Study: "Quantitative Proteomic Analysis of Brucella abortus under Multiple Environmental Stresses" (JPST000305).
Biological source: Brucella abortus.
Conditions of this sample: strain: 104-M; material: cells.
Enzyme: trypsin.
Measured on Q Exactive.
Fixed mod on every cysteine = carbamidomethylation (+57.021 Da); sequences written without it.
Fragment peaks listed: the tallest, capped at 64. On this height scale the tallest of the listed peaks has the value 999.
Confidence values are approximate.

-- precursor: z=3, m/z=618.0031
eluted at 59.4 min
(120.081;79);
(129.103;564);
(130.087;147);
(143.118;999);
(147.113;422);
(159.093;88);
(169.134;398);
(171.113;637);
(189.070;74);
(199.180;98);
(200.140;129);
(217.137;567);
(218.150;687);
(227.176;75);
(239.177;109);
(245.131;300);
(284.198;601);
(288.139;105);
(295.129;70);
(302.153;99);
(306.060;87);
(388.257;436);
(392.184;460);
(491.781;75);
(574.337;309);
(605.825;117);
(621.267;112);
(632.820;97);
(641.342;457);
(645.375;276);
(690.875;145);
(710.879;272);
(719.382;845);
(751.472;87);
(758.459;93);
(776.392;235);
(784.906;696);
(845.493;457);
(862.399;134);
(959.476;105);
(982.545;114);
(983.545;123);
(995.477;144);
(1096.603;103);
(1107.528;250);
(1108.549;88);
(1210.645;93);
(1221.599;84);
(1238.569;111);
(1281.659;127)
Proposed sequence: GLIMGVANNHSLAWGIAK (99%)
Elemental formula: C83H134N24O22S | Matched intensity: 82% | Cleavages seen: 15 of 17
Fragment annotation: 147.113: y1, 218.150: y2, 388.257: y4, 574.337: y5, 645.375: y6, 758.459: y7, 845.493: y8, 982.545: y9, 491.781: y9^2+, 1096.603: y10, 1210.645: y11, 605.825: y11^2+, 1281.659: y12, 641.342: y12^2+, 690.875: y13^2+, 719.382: y14^2+, 784.906: y15^2+, 171.113: b2, 284.198: b3, 129.103: y1-H2O, 130.087: y1-NH3, 200.140: y2-H2O, 632.820: y12-NH3^2+, 710.879: y14-NH3^2+, 776.392: y15-NH3^2+, 143.118: a2, 189.070: int. MG, 199.180: int. LI-CO, 217.137: int. IM-CO, 227.176: int. LI, 245.131: int. IM, 288.139: int. MGV, 302.153: int. IMG, 159.093: imm. W, 983.545: y9 iso1